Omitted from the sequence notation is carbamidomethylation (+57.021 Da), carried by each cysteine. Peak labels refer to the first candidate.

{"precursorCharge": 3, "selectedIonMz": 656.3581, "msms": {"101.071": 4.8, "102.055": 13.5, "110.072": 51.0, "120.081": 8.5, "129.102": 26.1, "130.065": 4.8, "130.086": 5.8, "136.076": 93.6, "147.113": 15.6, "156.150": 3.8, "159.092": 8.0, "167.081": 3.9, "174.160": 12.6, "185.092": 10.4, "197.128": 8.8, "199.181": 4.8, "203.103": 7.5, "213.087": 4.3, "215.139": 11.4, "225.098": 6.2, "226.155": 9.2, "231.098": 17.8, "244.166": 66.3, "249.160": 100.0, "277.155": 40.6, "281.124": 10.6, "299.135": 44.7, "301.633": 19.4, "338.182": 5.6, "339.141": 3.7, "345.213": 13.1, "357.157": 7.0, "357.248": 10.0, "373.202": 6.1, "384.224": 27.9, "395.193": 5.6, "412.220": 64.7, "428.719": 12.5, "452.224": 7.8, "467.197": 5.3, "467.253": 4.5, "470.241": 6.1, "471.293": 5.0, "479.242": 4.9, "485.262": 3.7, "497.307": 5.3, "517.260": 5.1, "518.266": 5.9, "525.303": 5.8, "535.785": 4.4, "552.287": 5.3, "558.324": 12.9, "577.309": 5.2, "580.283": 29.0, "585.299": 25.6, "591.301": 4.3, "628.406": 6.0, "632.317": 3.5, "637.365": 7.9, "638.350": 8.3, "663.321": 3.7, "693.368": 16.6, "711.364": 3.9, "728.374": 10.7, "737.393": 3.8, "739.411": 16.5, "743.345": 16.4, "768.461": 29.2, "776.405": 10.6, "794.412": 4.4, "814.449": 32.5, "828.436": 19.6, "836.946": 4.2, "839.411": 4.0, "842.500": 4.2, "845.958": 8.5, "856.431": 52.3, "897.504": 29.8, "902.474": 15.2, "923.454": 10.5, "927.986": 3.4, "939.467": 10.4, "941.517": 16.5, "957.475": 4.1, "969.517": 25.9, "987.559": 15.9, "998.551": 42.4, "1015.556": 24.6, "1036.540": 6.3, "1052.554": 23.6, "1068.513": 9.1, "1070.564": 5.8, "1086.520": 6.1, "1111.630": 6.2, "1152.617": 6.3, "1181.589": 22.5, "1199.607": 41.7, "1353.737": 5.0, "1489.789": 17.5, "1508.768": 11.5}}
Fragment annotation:
147.11: y1 +K
244.17: y2 +P
357.25: y3 +L
471.29: y4 +N
558.32: y5 +S
768.46: y7 +IP
897.50: y8 +E
998.55: y9 +T
1111.63: y10 +L
1353.74: y12 +NQ
845.96: y15^2 +LSH
277.16: b2 +LY
728.37: b6
856.43: b7 +Q
428.72: b7^2
969.52: b8 +L
485.26: b8^2
1070.56: b9 +T
535.79: b9^2
1199.61: b10 +E
129.10: y1-H2O
130.09: y1-NH3
226.16: y2-H2O
637.37: y6-H2O
638.35: y6-NH3
737.39: y13-NH3^2
836.95: y15-H2O^2
839.41: b7-NH3
1052.55: b9-H2O
1181.59: b10-H2O
591.30: b10-H2O^2
902.47: b16-NH3^2
249.16: a2
828.44: a7
941.52: a8
167.08: internal PS-H2O
185.09: internal PS
197.13: internal LT-H2O
203.10: internal TE-CO
213.09: internal TE-H2O
215.14: internal LT
225.10: internal SH
231.10: internal TE
281.12: internal PSN-H2O
299.14: internal PSN
338.18: internal LSH
339.14: internal SHN
412.22: internal IPSN
452.22: internal LSHN
467.20: internal SHNQ
101.07: immonium Q
102.06: immonium E
110.07: immonium H
136.08: immonium Y
Best candidate: LYLSHNQLTEIPSNLPK [99%]
Modified residues: none
Elemental formula: C89H143N23O27
Calculated mass: 1966.0524 Da
Precursor error: +0.0 ppm
Explained intensity: 70%
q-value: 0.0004
Measured neutral mass: 1966.052 Da
Residues whose order the peaks leave open: L1-Y2, L3-H5, I11-P12

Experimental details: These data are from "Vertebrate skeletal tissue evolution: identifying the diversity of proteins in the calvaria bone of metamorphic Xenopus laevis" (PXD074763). Species: Xenopus laevis. Recorded for this sample: material: calvaria bone (frontoparietal); time: stage NF60 (metamorphic tadpole). Peptides were produced with trypsin as the protease. Mass spectrometer: Q Exactive HF-X. Peaks come from MaxQuant's processed lists, in which most multiply charged fragments are given as 1+.